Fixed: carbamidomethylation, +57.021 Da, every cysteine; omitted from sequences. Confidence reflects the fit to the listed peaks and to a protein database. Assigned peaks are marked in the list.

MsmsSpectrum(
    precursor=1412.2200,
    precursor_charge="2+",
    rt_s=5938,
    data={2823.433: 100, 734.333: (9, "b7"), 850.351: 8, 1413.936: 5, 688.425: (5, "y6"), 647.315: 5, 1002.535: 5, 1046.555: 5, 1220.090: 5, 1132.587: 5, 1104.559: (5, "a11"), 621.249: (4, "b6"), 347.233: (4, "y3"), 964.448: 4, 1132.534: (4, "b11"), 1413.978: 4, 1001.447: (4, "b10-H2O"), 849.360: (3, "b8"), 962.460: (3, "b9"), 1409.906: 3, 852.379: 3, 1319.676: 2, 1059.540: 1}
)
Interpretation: DASM(ox)SILDIGLPTGFTVNTADLDLLSK
Probability: 90%
Mods: oxidation on M4
Formula: C123H203N29O44S
Calculated monoisotopic mass: 2822.4259 Da
Mass error: -0.2 ppm
Measured neutral mass: 2822.425 Da

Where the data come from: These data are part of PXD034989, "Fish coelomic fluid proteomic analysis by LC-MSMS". Digestion was done with trypsin. MS used: timsTOF Pro.